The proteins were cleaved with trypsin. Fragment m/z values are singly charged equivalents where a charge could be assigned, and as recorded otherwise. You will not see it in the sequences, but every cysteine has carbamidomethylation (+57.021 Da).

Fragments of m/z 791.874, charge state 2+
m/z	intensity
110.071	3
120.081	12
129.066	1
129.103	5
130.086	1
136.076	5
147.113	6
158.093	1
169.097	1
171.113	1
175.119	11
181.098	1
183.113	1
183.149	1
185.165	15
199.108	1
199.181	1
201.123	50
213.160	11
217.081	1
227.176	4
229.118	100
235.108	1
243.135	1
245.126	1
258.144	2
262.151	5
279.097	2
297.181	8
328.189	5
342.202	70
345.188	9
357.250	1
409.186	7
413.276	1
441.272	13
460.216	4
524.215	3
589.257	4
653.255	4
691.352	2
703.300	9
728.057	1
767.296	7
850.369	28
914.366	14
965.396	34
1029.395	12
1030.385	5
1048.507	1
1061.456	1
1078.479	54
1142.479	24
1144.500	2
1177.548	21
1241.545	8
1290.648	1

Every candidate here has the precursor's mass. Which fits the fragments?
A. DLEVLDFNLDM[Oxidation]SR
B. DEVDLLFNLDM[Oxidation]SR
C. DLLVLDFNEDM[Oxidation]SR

Answer: C
b and y ions that find a matching peak: 5 for A, 4 for B and 13 for C.

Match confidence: 99%
Interpreted peaks: {"229.118": "b2", "342.202": "b3", "1078.479": "y9-CH4SO", "201.123": "a2", "965.396": "y8-CH4SO", "850.369": "y7-CH4SO", "1142.479": "y9", "1177.548": "y10-CH4SO", "185.165": "int LV-CO", "914.366": "y7", "441.272": "b4", "1029.395": "y8", "120.081": "Imm-F", "213.160": "int LV", "175.119": "y1", "345.188": "y3-CH4SO", "703.300": "y6-CH4SO", "1241.545": "y10", "767.296": "y6", "409.186": "y3", "328.189": "int VLD", "262.151": "y2", "460.216": "y4-CH4SO", "653.255": "y5", "589.257": "y5-CH4SO", "227.176": "int LL", "524.215": "y4", "199.181": "int LL-CO", "413.276": "a4", "158.093": "y1-NH3", "245.126": "y2-NH3"}